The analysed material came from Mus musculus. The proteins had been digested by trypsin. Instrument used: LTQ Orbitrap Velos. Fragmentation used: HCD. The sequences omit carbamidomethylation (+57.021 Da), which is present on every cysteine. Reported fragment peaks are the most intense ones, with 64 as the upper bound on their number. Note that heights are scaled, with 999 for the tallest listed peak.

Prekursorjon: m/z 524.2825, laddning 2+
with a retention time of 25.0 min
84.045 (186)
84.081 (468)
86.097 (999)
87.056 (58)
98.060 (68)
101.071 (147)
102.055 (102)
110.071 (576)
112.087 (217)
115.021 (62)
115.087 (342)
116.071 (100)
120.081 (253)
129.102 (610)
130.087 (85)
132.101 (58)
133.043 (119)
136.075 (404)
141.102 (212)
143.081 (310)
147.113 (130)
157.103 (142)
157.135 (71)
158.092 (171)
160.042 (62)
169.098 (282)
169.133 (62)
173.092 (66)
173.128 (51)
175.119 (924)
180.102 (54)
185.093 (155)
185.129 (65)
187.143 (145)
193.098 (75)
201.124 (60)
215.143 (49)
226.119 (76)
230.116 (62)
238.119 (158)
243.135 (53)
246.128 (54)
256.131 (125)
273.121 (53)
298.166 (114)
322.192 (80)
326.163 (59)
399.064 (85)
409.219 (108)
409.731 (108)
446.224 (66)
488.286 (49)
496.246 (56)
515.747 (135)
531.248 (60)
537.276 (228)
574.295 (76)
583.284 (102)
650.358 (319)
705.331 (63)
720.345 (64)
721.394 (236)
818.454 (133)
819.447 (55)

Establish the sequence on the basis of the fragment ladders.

The uncharged mass of the precursor at m/z 524.2825 (2+) is 1046.550 Da.

The y series goes from the C-terminus, and its starting value is water plus a proton (19.018):
y1 175.119: +156.101 = R
y2 322.192: +147.073 = F
y3 409.219: +87.027 = S
y4 537.276: +128.057 = Q
y5 650.358: +113.082 = L/I
y6 721.394: +71.036 = A
y7 818.454: +97.060 = P
Difference between MH+ and the last y ion: 229.10 = tentatively Q + T, order unknown

b series, read from the N-terminus, beginning at a proton (1.007):
b2 143.081: +142.074 = a gap consistent with A + A
b3 230.116: +87.035 = S

Together the steps give {142.074}SPALQSFR, with each open stretch written as its mass. Mass does not tell L from I, so L stands for either.

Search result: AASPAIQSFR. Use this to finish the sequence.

Gap 142.074 -> AA (142.074)
The peptide's calculated mass is 1046.551 Da.

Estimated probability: 0.99
Ion assignments: imm(L/I) = 86.097, y1 = 175.119, a2 = 115.087, y5 = 650.358, b2 = 143.081, imm(F) = 120.081, y6 = 721.394, y4 = 537.276, imm(R-NH3) = 112.087, imm(Q-NH3) = 84.045, y1-NH3 = 158.092, internal-ASP-H2O = 238.119, imm(Q) = 101.071, y7 = 818.454, internal-ASP = 256.131, y3 = 409.219, y7++ = 409.731, y2 = 322.192, b3 = 230.116